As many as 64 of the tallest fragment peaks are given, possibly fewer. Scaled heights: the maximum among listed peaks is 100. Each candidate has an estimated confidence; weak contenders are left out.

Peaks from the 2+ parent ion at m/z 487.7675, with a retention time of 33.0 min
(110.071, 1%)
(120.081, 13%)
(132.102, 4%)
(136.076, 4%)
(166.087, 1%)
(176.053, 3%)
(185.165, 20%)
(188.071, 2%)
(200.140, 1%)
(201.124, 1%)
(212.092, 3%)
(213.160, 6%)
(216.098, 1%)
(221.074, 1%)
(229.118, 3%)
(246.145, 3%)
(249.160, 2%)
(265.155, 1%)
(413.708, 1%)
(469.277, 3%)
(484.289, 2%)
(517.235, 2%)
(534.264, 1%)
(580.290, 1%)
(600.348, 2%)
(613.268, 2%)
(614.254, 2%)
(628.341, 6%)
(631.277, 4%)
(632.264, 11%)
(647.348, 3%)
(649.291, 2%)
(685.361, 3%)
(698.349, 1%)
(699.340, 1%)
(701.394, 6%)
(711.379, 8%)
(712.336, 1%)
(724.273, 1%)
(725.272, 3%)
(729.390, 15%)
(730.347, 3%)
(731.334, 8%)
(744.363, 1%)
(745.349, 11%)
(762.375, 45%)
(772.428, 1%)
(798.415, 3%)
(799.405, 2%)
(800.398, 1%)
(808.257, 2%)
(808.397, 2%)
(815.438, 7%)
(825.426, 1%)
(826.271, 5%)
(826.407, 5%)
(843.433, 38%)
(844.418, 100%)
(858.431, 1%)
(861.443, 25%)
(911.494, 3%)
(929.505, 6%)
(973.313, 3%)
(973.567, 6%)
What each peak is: 844.418 y8-NH3 | 762.375 y7 | 843.433 b8 | 861.443 y8 | 185.165 a2 | 729.390 b7 | 745.349 y7-NH3 | 711.379 b7-H2O | 815.438 a8 | 628.341 b6 | 701.394 a7 | 213.160 b2 | 826.407 b8-NH3 | 132.102 y1 | 246.145 y2 | 229.118 y2-NH3 | 647.348 y6 | 484.289 b4 | 600.348 a6 | 744.363 y7-H2O | 216.098 int. TN | 413.708 b8-NH3^2 | 825.426 b8-H2O
Shortlist:
#1 IVDRGSTNL (99%)
Modifications: none
Molecular formula: C40H71N13O15
Error: +1.2 ppm
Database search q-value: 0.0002
Taxon: Homo sapiens
Observed mass: 973.520 Da
Order not shown by the fragments: G5-S6

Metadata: The sample analysed here came from Homo sapiens. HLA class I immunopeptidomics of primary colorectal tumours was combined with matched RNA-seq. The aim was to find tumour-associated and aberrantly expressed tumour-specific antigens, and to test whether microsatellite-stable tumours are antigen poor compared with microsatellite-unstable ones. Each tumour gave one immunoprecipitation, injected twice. Recorded for this sample: material: primary tumor tissue (large intestine); clinical group: colorectal adenocarcinoma; extract: HLA class I peptides (W6/32 immunoprecipitation). No protease digestion was performed before the peptides were measured. What were the spectra measured on? Orbitrap Ascend.